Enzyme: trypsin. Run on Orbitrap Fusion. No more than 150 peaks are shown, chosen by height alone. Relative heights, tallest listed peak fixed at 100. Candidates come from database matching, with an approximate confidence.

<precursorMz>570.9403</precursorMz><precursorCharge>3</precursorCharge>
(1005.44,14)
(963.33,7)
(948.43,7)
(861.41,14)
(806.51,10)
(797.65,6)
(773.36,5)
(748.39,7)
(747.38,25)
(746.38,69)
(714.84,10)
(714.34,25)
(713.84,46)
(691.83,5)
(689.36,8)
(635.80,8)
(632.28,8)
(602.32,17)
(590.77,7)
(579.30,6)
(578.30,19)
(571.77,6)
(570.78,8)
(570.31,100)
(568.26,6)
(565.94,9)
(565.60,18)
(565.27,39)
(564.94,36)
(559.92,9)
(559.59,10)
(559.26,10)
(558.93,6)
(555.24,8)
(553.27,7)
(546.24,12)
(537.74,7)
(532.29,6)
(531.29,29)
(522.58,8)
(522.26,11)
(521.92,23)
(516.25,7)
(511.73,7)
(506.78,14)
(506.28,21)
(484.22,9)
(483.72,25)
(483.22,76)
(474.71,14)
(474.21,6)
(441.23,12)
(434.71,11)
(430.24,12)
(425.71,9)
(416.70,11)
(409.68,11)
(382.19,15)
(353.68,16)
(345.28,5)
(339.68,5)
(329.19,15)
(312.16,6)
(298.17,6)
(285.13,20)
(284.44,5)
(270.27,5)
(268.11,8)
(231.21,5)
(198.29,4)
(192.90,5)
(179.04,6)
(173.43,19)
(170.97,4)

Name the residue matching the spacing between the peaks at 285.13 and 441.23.
A residue mass of 156.10, that of arginine (R), matches the observed gap of 156.10.

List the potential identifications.
- FHRHQGSN[Deamidated]GSATTPGR [confident]

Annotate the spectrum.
[(285.13, "b2"), (312.16, "y3-NH3"), (329.19, "y3"), (353.68, "b5 2+"), (382.19, "b6 2+"), (416.70, "b7-H2O 2+"), (425.71, "b7 2+"), (430.24, "y4"), (441.23, "b3"), (474.71, "b8-NH3 2+"), (483.22, "b8 2+"), (483.72, "b8 2+ M+1"), (484.22, "b8 2+ M+2"), (511.73, "b9 2+"), (521.92, "y15 3+"), (522.26, "y15 3+ M+1"), (531.29, "y5"), (532.29, "y5 M+1"), (546.24, "b10-H2O 2+"), (555.24, "b10 2+"), (564.94, "p-H2O 3+"), (565.27, "p-H2O 3+ M+1"), (565.60, "p-H2O 3+ M+2"), (565.94, "p-H2O 3+ M+3"), (578.30, "b4"), (579.30, "b4 M+1"), (590.77, "b11 2+"), (602.32, "y6"), (632.28, "b12-H2O 2+"), (635.80, "y13 2+"), (689.36, "y7"), (713.84, "y14 2+"), (714.34, "y14 2+ M+1"), (714.84, "y14 2+ M+2"), (746.38, "y8"), (747.38, "y8 M+1"), (748.39, "y8 M+2"), (861.41, "y9"), (948.43, "y10")]